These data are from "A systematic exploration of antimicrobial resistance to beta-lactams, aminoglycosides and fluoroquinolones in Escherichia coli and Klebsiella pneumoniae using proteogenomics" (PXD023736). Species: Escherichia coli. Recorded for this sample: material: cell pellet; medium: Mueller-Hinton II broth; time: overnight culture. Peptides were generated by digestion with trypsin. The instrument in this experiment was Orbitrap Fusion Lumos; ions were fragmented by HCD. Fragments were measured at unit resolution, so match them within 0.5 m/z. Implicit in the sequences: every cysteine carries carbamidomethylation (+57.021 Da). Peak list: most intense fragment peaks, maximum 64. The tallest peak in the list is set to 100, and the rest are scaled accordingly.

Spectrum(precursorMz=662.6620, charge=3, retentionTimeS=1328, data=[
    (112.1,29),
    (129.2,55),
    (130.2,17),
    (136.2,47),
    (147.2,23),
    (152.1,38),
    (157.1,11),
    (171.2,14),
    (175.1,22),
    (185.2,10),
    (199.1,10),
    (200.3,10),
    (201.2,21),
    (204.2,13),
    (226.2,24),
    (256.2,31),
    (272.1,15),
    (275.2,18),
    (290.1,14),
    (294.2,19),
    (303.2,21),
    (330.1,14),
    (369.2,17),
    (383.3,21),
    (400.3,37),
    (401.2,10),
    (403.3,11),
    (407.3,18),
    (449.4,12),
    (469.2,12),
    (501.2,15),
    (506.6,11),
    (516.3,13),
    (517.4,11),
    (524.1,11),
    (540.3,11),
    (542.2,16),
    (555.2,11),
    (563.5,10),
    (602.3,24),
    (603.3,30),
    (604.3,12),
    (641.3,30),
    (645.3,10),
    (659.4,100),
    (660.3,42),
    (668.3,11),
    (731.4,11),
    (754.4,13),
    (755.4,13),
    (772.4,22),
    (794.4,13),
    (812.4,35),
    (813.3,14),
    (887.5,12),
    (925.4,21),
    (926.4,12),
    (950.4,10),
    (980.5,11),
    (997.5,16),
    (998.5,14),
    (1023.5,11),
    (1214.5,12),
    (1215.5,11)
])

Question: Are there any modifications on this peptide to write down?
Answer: Affirmative: oxidation on M2.

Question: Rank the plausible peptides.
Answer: AM[Oxidation]LHAQSGISSDIGTTPGAR (99%)

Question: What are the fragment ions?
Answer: 152.1: y3^2, 157.1: y1-H2O, 175.1: y1, 303.2: y3, 383.3: y4-NH3, 400.3: y4, 401.2: y4 isotope, 469.2: b4, 501.2: y5, 540.3: b5, 602.3: y6, 641.3: y7-H2O, 659.4: y7, 660.3: y7 isotope, 668.3: b6, 754.4: y8-H2O, 755.4: b7 or y8-NH3, 772.4: y8, 794.4: b8-H2O or b16^2, 812.4: b8, 813.3: b8 isotope, 887.5: y9, 925.4: b9, 926.4: b9 isotope, 1214.5: b12, 1215.5: b12 isotope